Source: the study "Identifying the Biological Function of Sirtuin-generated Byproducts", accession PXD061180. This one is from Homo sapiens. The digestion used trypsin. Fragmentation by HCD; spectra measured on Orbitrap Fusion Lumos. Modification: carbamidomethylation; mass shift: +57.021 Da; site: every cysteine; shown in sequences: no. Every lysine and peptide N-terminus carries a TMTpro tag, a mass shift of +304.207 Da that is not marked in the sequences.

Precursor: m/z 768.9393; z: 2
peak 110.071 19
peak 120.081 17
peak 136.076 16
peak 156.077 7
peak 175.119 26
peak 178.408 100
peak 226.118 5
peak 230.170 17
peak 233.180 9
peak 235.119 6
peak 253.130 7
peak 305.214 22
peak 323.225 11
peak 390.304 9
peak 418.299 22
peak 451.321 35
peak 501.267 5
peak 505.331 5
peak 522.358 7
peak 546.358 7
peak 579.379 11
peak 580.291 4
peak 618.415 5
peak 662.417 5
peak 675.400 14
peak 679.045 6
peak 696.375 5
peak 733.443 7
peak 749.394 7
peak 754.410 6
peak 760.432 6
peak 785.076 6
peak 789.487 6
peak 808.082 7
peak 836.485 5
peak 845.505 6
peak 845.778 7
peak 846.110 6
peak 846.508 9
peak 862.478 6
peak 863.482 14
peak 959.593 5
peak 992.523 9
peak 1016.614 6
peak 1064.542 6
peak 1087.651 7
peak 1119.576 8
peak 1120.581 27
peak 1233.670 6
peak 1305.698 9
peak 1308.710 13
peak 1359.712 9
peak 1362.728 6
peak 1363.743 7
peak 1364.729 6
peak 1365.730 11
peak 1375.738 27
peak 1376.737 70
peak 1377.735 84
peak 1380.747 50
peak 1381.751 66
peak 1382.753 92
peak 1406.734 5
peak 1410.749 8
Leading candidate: LQEIGLGAFER - 90%
Formula: C63[13C]7H114N16[15N]2O20
Bond coverage: 6 of 10
Taxon: Homo sapiens
Fragment annotation:
  175.119 y1
  749.394 y7
  862.478 y8
  1119.576 y10
  418.299 b1
  546.358 b2
  675.400 b3
  845.505 b5
  390.304 a1
  760.432 prec-NH3++
  120.081 F immonium
  305.214 cleaved tag